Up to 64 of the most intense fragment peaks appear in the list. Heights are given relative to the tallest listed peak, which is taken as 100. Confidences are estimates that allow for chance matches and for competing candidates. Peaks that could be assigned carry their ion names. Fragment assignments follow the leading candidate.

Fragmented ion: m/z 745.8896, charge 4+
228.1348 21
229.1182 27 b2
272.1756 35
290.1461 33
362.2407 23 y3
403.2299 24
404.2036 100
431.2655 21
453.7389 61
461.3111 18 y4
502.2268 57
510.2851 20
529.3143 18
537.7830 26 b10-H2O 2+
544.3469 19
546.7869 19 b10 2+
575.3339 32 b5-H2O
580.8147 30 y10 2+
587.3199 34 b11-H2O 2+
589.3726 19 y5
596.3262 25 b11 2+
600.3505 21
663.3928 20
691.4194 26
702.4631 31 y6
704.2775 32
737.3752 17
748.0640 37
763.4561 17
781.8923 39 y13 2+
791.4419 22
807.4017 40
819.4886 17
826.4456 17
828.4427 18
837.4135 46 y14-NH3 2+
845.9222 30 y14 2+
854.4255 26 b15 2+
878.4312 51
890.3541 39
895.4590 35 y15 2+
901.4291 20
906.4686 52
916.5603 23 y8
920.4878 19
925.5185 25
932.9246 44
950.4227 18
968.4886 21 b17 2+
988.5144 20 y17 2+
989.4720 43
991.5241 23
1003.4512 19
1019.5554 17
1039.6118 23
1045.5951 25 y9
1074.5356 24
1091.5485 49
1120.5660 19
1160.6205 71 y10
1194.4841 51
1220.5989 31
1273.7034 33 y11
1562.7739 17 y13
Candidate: EVVKHPSVESVVQC(cam)EIDEDVIQVSKK - almost certain
Modified residues: carbamidomethylation on C14; Molecular formula: C128H214N34O45S; Theoretical neutral mass: 2979.5223 Da; Precursor mass error: +2.3 ppm; Intensity explained: 35%; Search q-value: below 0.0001; Species: Homo sapiens; Observed mass: 2979.529 Da; Order taken from the database: E1-V2, V3-E9, C14-E15, D19-V20, S24-K26

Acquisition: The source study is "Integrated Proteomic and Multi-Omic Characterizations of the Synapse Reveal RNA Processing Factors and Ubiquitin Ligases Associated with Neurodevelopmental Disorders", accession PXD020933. The study's record names Homo sapiens and Mus musculus. Recorded for this sample: strain: hiPSC-derived induced neurons; material: induced neurons; time: 3 weeks; extract: postsynaptic density fraction. The enzyme used for digestion was trypsin. The fragmentation method was HCD, and the measurements were made on Q Exactive.